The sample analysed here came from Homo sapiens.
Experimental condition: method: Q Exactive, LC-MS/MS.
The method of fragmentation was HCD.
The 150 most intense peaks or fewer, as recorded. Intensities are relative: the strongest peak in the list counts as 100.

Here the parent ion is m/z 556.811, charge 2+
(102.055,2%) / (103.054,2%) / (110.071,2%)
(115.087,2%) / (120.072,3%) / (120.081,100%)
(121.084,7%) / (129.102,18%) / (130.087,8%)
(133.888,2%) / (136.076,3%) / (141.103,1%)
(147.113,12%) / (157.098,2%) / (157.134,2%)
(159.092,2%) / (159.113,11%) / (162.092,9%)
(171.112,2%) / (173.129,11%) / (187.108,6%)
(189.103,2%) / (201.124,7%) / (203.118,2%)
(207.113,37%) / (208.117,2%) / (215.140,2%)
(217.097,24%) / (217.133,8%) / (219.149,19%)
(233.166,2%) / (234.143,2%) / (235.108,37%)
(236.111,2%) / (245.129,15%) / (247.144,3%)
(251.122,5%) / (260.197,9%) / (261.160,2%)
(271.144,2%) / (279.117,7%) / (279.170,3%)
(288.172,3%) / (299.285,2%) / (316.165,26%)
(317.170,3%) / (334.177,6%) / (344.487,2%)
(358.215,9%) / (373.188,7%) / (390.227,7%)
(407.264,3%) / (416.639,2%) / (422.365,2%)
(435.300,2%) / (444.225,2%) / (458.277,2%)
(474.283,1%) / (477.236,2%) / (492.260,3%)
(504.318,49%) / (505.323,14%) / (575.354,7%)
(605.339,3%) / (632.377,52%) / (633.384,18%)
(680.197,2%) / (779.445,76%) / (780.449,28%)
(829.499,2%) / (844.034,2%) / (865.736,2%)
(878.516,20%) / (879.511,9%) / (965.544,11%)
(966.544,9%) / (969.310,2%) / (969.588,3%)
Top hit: FSVFGAPFLK - high
Molecular formula: C57H81N11O12
Monoisotopic mass: 1111.6066 Da
Bonds covered: 9 of 9
Protein's organism: Homo sapiens
Neutral mass: 1111.607 Da
Peak labels: F immonium 120.081, F immonium isotope 121.084, y1-H2O 129.102, y1-NH3 130.087, y1 147.113, int. SV-CO 159.113, int. SV 187.108, a2 207.113, a2 isotope 208.117, b2-H2O 217.097, int. PF-CO 217.133, int. VF-CO 219.149, int. FL-CO 233.166, b2 235.108, b2 isotope 236.111, int. PF 245.129, int. VF 247.144, y2 260.197, int. FL 261.160, b3-H2O 316.165, b3-H2O isotope 317.170, b3 334.177, int. PFL 358.215, int. FGAP 373.188, y7^2+ 390.227, y3 407.264, y4 504.318, y4 isotope 505.323, y5 575.354, y6 632.377, y6 isotope 633.384, y7 779.445, y7 isotope 780.449, y8 878.516, y9 965.544, y9 isotope 966.544